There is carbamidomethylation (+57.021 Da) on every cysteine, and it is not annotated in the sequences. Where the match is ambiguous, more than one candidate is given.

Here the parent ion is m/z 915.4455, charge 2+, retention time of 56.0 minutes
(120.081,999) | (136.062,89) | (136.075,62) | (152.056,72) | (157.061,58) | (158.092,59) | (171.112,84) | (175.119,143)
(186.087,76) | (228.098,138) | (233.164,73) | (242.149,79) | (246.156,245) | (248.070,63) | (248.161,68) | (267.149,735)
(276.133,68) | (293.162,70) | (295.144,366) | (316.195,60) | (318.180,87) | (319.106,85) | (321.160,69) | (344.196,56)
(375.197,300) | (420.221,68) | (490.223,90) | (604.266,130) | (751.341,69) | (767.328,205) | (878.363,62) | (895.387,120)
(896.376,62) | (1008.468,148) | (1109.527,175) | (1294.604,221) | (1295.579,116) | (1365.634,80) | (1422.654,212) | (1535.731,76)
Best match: FFLGAGQTLQYNDEAR
Match confidence: 0.99
Calculated monoisotopic mass: 1828.8744 Da; Error: +1.1 ppm; Cleavages seen: 13 of 15; From protein: Uncharacterized protein (FOB60_004631, A0A8X7NKM2); Organism: Candida parapsilosis; Neutral mass: 1828.876 Da; Specificity: one end was not made by the enzyme
Explained peaks: 120.081: imm. F, 267.149: a2, 295.144: b2, 375.197: y3, 246.156: y2, 1294.604: y11, 1422.654: y13, 767.328: y6, 1109.527: y9, 1008.468: y8, 175.119: y1, 604.266: y5, 895.387: y7, 490.223: y4, 318.180: int. FLG, 171.112: int. LG, 1365.634: y12, 242.149: int. LQ, 1535.731: y14, 186.087: int. GQ, 136.075: imm. Y, 878.363: y7-NH3, 158.092: y1-NH3

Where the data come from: Enzyme: trypsin. Acquisition was done on Q Exactive HF.